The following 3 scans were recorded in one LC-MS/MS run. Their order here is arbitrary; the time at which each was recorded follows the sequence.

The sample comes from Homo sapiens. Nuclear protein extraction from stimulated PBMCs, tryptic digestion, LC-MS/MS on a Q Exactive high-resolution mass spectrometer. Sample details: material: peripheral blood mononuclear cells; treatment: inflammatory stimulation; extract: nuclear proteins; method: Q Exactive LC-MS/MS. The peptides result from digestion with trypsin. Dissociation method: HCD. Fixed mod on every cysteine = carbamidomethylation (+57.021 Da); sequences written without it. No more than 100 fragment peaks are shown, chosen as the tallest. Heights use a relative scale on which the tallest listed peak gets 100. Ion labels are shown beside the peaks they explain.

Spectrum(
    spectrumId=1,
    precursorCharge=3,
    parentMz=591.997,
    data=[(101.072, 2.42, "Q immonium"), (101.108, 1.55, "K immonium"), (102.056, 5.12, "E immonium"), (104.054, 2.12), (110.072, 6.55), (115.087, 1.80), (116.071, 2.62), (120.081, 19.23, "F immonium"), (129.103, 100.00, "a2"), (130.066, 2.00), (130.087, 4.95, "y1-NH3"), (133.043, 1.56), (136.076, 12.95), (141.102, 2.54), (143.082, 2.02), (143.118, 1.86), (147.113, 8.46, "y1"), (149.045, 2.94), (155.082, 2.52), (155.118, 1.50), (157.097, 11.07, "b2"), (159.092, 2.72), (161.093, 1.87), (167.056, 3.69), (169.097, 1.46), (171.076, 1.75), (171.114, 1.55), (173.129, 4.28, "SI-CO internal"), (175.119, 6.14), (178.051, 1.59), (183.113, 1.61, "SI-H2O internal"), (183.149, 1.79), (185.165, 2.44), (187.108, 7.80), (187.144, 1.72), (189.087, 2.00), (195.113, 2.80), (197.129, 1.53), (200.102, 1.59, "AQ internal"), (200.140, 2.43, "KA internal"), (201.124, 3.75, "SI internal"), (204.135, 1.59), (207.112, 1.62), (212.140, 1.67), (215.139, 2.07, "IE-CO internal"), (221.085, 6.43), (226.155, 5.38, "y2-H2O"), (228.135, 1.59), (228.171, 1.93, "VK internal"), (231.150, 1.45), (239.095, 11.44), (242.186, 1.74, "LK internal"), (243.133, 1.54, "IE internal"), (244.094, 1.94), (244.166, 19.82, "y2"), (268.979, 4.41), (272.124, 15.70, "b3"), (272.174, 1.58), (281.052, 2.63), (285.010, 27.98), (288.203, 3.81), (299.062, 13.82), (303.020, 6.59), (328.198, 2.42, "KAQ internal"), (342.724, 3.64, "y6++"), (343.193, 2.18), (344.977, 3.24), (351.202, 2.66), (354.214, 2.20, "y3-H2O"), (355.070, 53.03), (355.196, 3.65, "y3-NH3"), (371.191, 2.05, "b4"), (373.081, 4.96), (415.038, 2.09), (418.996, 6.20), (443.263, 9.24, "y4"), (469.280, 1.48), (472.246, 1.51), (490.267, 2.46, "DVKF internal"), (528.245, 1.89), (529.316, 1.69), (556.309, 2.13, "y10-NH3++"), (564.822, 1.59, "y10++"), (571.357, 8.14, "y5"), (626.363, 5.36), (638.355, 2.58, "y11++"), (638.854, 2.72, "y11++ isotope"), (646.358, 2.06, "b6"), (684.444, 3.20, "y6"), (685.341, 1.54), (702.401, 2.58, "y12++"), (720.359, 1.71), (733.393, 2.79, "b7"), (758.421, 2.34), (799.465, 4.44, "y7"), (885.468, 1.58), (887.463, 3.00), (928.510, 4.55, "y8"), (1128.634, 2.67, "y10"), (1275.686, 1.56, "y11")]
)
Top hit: GVDVKFSIEDLKAQPK (99%)
tR = 90.3 min

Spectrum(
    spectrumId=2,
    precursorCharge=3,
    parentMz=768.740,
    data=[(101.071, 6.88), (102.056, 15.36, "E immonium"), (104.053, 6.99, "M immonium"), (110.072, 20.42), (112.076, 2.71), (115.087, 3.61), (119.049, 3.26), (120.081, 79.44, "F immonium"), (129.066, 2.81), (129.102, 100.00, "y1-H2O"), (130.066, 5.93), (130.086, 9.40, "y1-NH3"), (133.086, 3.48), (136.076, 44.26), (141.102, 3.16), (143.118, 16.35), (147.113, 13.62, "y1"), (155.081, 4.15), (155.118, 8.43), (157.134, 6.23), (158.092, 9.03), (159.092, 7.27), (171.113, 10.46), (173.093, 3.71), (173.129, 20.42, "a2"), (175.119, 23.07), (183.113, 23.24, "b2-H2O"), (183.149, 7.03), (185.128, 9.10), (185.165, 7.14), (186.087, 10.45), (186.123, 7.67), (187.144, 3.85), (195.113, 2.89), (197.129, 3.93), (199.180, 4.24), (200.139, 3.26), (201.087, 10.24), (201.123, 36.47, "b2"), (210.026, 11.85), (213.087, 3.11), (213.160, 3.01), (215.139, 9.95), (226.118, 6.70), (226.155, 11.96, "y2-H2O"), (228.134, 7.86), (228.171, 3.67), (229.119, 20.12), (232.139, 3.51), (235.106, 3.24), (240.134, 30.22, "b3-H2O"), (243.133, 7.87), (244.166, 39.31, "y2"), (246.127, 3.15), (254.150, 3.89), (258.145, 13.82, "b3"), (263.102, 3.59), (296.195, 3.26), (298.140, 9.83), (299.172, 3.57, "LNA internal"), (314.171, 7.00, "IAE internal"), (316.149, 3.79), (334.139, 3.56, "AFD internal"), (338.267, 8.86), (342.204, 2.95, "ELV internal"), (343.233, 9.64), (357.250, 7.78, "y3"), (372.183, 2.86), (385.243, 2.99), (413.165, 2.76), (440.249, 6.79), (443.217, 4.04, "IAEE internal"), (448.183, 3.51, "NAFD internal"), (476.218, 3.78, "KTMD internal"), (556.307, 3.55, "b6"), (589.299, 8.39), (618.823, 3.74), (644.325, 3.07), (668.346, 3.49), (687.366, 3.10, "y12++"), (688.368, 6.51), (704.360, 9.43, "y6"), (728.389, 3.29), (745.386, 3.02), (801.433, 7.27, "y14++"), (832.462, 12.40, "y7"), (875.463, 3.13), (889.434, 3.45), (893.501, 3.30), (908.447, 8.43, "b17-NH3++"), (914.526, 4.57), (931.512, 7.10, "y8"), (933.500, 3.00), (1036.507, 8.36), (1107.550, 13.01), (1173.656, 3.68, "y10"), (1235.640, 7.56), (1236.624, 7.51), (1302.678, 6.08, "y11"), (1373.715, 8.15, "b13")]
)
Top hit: LSGLNAFDIAEELVKTMDLPK (90%)
tR = 235.3 min

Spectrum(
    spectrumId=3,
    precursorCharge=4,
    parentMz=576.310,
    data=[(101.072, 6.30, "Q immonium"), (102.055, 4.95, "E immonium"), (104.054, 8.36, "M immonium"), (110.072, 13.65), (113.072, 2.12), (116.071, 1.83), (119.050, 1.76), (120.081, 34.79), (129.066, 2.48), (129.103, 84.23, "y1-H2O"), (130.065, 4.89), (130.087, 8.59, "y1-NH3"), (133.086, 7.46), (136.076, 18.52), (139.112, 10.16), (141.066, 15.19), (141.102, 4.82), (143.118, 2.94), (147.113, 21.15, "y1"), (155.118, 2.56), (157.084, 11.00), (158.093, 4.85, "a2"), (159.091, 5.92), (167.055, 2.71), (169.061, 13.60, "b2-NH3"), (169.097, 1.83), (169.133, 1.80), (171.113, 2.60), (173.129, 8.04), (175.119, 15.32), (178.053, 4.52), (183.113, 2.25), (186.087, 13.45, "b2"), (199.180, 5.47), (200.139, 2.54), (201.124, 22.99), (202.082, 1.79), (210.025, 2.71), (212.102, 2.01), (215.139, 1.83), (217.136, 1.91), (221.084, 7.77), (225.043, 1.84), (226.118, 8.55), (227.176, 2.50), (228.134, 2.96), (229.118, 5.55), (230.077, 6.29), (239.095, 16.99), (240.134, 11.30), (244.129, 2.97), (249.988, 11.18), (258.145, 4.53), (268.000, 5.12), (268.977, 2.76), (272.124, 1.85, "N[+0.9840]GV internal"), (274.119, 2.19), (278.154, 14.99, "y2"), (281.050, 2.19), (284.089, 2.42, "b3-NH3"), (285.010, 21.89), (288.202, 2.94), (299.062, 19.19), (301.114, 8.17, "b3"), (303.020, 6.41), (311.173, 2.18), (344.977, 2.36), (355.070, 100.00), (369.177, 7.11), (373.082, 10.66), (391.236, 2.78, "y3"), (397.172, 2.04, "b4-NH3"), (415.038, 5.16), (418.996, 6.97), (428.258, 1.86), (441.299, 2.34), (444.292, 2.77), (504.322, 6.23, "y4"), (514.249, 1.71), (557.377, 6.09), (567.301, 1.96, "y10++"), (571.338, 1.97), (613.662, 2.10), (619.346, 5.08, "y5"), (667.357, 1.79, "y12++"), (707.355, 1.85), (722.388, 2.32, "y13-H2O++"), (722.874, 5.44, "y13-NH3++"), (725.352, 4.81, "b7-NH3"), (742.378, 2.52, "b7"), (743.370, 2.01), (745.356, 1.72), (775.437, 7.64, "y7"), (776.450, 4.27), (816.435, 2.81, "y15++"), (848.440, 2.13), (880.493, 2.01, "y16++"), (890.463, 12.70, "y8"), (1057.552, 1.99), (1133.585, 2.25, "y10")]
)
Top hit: ANDIEKAVQSLDKN[+0.9840]GVDLLMK (90%)
tR = 175.2 min